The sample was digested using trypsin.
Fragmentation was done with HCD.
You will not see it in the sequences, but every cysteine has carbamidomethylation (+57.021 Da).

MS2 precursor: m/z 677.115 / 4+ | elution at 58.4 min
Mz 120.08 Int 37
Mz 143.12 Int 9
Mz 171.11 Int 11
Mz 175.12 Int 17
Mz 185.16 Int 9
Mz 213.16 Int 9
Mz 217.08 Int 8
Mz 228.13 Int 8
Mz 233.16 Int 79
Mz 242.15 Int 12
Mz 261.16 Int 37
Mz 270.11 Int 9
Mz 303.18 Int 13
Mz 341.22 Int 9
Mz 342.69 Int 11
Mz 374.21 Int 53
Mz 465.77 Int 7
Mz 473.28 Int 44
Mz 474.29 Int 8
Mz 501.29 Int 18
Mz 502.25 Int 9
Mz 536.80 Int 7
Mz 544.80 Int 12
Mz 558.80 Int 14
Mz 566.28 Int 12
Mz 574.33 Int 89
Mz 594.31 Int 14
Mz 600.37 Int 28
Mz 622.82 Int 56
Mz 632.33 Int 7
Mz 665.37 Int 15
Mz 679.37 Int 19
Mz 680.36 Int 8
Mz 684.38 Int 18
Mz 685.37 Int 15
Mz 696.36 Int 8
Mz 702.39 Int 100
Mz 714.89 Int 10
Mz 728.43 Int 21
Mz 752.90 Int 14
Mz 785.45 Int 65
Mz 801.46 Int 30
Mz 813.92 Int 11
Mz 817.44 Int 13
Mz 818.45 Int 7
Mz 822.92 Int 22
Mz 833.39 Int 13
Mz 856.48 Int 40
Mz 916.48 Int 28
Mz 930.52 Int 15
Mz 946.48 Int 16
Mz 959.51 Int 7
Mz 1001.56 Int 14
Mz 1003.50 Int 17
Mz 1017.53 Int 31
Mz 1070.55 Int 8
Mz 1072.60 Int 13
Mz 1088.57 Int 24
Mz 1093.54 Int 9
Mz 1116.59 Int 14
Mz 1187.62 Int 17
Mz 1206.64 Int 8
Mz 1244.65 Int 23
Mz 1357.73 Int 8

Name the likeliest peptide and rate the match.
{"IFPMGDRLYIGLAGLATDVQTVAQR": "confident, 99%"}

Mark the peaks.
120.08 imm F; 143.12 IG-CO internal; 171.11 IG internal; 175.12 y1; 217.08 TD internal; 228.13 VQ internal; 233.16 a2; 242.15 GLA internal; 261.16 b2; 303.18 y2; 342.69 y6-H2O^2+; 374.21 y3; 473.28 y4; 574.33 y5; 632.33 b11^2+; 680.36 b12-NH3^2+; 684.38 y6-H2O; 685.37 y6-NH3; 702.39 y6; 752.90 b14^2+; 801.46 y7; 916.48 y8; 1017.53 y9; 1070.55 y10-H2O; 1088.57 y10; 1093.54 b9; 1206.64 b10

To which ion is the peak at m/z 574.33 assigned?
You are looking at y5 at m/z 574.33, which corresponds to the last 5 residues (TVAQR), charge 1+.

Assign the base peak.
Assignment for m/z 702.39: y6, i.e. the last 6 residues (QTVAQR), charge 1+.

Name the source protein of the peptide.
Proteasome subunit beta type-3 (PSMB3, P49720), residues 42 to 66.